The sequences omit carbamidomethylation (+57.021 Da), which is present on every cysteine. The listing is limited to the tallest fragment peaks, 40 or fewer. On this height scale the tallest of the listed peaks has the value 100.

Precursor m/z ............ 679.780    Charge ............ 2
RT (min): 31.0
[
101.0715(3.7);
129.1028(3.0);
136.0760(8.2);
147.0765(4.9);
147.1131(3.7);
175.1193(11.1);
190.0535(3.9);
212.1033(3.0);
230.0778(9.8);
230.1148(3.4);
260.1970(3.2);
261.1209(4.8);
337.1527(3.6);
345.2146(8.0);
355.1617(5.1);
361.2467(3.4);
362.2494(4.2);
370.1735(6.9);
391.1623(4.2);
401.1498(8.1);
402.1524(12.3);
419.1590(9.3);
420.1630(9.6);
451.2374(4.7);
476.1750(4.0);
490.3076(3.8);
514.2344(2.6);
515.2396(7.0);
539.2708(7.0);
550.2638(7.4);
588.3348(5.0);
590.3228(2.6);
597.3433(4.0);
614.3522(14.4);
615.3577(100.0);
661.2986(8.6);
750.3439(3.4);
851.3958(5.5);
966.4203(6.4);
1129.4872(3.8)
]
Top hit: DNYDTCSGTPTK (99%)
Modifications: only the fixed ones; Monoisotopic mass: 1357.5456 Da; Intensity explained: 16%; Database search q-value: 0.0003; Order taken from the database: D1-N2, C6-T9, P10-T11
Peak annotations:
147.1131: y1
345.2146: y3
750.3439: y7
851.3958: y8
966.4203: y9
1129.4872: y10
230.0778: b2
129.1028: y1-H2O
136.0760: imm Y

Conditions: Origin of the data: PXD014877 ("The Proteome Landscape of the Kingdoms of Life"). Sample details: organism: Gallus gallus; fraction: high-pH fraction 7. The proteins underwent trypsin digestion. Mass spectrometer: Q Exactive. Fragmentation method: HCD.